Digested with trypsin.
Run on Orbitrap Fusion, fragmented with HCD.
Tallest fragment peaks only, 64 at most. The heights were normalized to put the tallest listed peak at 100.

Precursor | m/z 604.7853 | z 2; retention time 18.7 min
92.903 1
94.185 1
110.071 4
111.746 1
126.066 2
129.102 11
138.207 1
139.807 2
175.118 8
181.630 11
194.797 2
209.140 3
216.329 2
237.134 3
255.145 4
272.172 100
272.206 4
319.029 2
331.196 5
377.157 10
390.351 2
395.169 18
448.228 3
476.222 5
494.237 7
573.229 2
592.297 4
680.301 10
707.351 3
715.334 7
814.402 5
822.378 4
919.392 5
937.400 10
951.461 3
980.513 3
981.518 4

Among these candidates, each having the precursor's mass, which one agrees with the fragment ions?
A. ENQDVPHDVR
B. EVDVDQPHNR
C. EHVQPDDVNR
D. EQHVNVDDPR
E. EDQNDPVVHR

Option D.

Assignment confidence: confident, 99%
Annotated peaks:
175.118	y1+
272.172	y2+
715.334	y6+
814.402	y7+
951.461	y8+
395.169	b3+
494.237	b4+
707.351	b6+
822.378	b7+
937.400	b8+
255.145	y2-NH3+
377.157	b3-H2O+
476.222	b4-H2O+
919.392	b8-H2O+
209.140	HV-CO internal
237.134	HV internal
110.071	imm. H